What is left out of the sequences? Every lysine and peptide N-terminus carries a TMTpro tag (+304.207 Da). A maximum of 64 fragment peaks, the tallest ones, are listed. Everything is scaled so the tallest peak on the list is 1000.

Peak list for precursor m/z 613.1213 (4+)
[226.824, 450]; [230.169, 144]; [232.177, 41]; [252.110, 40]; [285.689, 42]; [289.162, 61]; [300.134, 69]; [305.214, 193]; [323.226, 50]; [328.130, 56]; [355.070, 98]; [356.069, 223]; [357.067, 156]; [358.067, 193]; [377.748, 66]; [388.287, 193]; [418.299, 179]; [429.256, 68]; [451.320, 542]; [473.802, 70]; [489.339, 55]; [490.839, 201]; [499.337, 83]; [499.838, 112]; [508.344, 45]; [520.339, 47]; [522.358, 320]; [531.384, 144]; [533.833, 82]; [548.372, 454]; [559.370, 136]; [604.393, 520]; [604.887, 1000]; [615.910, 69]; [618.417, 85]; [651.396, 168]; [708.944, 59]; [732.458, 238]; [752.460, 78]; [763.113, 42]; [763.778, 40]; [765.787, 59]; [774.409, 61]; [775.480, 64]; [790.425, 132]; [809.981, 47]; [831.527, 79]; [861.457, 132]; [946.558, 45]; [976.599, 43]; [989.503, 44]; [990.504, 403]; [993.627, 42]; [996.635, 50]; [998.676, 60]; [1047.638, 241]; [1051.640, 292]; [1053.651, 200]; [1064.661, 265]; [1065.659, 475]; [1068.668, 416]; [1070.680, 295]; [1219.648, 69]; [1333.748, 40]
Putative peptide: ILSGGVDSN(deam)ALHKPK (very likely)
Formula: C91[13C]21H188N22[15N]6O31 | Calculated monoisotopic mass: 2448.4522 Da | Explained intensity: 25% | Bonds covered: 12 of 14 | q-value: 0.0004 | Residues whose order the peaks leave open: N9-A10
Peak assignments:
- y1, 451.320
- y2, 548.372
- y3^2, 490.839
- y4^2, 559.370
- y5^2, 615.910
- y7^2, 708.944
- y8^2, 752.460
- y9^2, 809.981
- b1, 418.299
- b2, 531.384
- b3, 618.417
- b5, 732.458
- b6, 831.527
- b7, 946.558
- b10, 1219.648
- intact tag, 305.214

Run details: Protein cleavage by trypsin. Data acquired on Orbitrap Fusion Lumos.